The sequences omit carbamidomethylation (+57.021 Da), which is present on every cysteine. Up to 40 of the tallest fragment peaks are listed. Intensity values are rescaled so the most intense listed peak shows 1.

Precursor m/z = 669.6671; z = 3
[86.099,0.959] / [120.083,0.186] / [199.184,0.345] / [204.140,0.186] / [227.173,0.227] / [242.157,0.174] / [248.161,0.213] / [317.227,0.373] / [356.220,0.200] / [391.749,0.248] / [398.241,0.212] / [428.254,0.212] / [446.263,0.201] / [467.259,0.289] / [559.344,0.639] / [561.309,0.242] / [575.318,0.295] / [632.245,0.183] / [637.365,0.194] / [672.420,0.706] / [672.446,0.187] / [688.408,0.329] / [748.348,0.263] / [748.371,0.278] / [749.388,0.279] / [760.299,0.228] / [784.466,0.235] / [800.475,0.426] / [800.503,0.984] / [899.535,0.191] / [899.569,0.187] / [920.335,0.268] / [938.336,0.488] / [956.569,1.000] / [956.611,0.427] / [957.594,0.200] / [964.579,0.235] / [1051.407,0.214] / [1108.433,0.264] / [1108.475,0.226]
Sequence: GTGFDGDQCLGVQLLELGK [high]
Molecular formula: C86H139N23O30S
Share of listed intensity explained: 51%
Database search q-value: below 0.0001
From protein: WD repeat and HMG-box DNA-binding protein 1 (WDHD1, O75717)
Organism: Homo sapiens
Order taken from the database: G1-C9, E16-K19
Assignments:
imm. L/I	86.099
imm. F	120.083
int. LL	227.173
y7-18^2	391.749
int. LGVQ	398.241
y4-18	428.254
y4	446.263
y5	559.344
y6	672.420
b8-18	760.299
y7	800.475
y8	899.569
b9-18	920.335
b9	938.336
y9	956.569
b10	1051.407
b11	1108.433

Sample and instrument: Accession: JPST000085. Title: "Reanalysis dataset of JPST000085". Biological source: Homo sapiens. The protease used was trypsin. Mass spectrometer: TripleTOF 5600.